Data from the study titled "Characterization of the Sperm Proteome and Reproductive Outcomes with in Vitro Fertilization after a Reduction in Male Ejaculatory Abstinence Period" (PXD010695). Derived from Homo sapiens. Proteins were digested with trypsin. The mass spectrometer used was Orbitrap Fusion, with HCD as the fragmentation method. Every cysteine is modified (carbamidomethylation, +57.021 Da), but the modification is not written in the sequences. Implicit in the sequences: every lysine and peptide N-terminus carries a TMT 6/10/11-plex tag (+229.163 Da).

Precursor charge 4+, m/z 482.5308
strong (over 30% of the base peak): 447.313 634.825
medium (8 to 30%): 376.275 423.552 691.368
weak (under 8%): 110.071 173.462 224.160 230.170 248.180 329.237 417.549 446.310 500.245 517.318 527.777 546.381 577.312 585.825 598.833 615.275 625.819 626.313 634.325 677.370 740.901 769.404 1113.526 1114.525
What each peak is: 376.275: y1 +K; 447.313: y2 +A; 224.160: y2^2; 546.381: y3 +V; 329.237: b1 +V; 517.318: b3 +TS; 769.404: b5 +HD; 527.777: b7^2 +RE; 577.312: b8^2 +V; 634.825: b9^2 +D; 423.552: b9^3; 691.368: b10^2 +I; 740.901: b11^2 +V; 625.819: b9-18^2; 626.313: b9-17^2; 500.245: int. DREV; 110.071: immonium H; 230.170: intact tag
Leading candidate: VTSHDREVDIVAK - 99%
Molecular formula: C78[13C]8H145N21[15N]2O26
Mass error: +0.0 ppm
Explained intensity: 92%
Cleavages seen: 9 of 12
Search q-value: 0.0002
Protein match: Golgi-associated RAB2 interactor protein 3 (GARIN3, Q8TC56)
Protein's organism: Homo sapiens
Measured neutral mass: 1926.094 Da